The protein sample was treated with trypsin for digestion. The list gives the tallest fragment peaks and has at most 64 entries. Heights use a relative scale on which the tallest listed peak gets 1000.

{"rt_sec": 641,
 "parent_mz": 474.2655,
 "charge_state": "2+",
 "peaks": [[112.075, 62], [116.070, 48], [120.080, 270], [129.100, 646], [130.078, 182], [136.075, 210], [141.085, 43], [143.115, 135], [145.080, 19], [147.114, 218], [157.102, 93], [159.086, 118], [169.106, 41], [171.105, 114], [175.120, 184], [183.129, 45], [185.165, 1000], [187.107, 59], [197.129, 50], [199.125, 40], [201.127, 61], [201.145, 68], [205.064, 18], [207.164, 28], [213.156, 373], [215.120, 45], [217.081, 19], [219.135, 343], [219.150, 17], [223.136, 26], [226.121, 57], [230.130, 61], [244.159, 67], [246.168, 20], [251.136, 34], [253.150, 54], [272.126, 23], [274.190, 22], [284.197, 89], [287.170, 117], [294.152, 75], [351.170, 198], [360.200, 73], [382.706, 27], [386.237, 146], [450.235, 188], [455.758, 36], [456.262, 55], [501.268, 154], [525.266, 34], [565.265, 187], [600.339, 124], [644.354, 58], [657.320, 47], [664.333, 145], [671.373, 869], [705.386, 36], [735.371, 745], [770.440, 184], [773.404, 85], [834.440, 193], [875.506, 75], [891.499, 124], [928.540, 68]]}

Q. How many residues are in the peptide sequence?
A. Peptide length = 9 residues.

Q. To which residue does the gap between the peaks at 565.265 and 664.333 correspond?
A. Subtraction gives 99.068, which matches the residue mass of valine (V) (99.068).

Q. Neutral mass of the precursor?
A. Multiplying (m/z − 1.00728) by 2 gives a neutral mass of 946.516 Da.

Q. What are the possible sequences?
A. IVAVDVGM(+15.99)K (99%)

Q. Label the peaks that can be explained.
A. 147.11: y1, 185.17: a2, 272.13: DVG internal, 284.20: b3, 287.17: y3-CH4SO, 351.17: y3, 386.24: y4-CH4SO, 450.24: y4, 501.27: y5-CH4SO, 565.27: y5, 600.34: y6-CH4SO, 664.33: y6, 671.37: y7-CH4SO, 735.37: y7, 770.44: y8-CH4SO, 834.44: y8

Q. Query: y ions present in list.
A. y1, y3, y4, y5, y6, y7 and y8.

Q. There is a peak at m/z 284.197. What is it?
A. Peak m/z 284.197 -> b3: the first 3 residues (IVA), charge 1+.

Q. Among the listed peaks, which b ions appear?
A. b3.

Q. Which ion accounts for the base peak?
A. The ion at m/z 185.165 is a2, corresponding to the first 2 residues (IV), charge 1+, minus CO.